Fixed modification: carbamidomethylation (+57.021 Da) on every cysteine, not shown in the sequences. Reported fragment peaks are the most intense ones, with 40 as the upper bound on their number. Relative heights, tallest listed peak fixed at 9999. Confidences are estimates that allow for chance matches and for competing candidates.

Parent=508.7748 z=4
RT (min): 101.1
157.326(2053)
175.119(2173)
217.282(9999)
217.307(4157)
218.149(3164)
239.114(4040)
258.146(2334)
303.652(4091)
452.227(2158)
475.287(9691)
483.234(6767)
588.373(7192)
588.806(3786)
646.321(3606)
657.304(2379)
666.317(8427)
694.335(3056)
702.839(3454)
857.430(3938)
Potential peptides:
* M[Oxidation]KFTELHLAEDILSAVAK, 0.90
Chemical formula: C91H150N22O28S
Monoisotopic mass: 2031.0711 Da
Bonds covered: 5 of 17
Measured neutral mass: 2031.070 Da
Labelled peaks: y2 (218.149), SAV internal (258.146), b7^2 (452.227), y5 (475.287), y6 (588.373), b11^2 (666.317)

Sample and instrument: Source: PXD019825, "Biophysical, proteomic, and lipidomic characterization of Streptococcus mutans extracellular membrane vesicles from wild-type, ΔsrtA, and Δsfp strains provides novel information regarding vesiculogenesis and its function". The origin of the sample is Streptococcus mutans serotype C. Sample details: material: cytoplasmic membrane; medium: Terleckyj defined medium; genotype: srtA deletion. The sample was digested using trypsin. The instrument in this experiment was Q Exactive HF.